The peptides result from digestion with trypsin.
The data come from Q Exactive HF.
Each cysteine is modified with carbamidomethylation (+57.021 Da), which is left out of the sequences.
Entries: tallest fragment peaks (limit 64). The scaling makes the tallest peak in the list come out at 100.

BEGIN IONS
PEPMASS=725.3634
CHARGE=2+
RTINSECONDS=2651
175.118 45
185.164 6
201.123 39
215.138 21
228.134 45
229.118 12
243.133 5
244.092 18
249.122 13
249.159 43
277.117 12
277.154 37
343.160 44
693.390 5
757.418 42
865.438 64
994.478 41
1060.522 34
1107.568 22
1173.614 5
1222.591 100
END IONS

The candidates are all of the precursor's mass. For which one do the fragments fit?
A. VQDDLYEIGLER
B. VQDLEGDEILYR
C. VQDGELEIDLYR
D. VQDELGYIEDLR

Pick B, VQDLEGDEILYR. Counting the matched b and y ions gives 5 for A, 8 for B, 5 for C and 6 for D.

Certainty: 0.99
Peak labels:
175.118 y(1)
201.123 internal-DL-CO
215.138 internal-LE-CO
228.134 b(2)
229.118 internal-DL
243.133 internal-LE
244.092 internal-QD
249.159 internal-LY-CO
277.154 internal-LY
343.160 b(3)
693.390 y(5)
865.438 y(7)
994.478 y(8)
1107.568 y(9)
1222.591 y(10)